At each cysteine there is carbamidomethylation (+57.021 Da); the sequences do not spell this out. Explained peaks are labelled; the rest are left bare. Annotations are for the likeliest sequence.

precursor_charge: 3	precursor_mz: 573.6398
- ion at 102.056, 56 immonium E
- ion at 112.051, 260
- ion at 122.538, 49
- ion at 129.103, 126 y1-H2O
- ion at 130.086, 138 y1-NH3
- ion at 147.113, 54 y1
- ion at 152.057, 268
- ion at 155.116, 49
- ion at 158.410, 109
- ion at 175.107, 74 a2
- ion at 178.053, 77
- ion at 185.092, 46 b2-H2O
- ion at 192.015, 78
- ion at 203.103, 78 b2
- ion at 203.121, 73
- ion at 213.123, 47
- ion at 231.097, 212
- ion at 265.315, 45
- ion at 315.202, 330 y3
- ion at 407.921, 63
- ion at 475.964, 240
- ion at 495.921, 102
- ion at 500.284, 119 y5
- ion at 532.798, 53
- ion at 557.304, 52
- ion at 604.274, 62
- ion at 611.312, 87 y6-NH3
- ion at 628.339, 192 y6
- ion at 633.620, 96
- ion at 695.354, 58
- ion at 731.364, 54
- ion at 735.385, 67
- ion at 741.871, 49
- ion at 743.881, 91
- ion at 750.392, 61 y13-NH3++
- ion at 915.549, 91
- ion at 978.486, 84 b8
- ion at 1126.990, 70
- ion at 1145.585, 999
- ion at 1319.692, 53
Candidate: TTQKYINELQANPAK
Assignment confidence: 90%
Elemental formula: C75H123N21O25
Monoisotopic mass: 1717.8999 Da
Precursor mass error: -1.4 ppm
Explained intensity: 29%
Bonds covered: 6 of 14
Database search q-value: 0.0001
Protein match: Transketolase 2 (tktB, P33570)
Position in protein: 339-353
Order taken from the database: Q3-E8, A11-N12, P13-A14

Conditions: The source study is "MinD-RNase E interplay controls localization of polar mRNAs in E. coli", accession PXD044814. This one is from Escherichia coli. Experimental condition: strain: chi1488 (minicell-producing); material: minicells (cell poles); extract: anti-GFP pull-down of MS2-GFP-bound RNA, on-bead tryptic digest. Peptides were generated by digestion with trypsin. Source instrument: Q Exactive Plus. Fragment peaks have been charge-reduced to 1+ wherever their charge could be determined.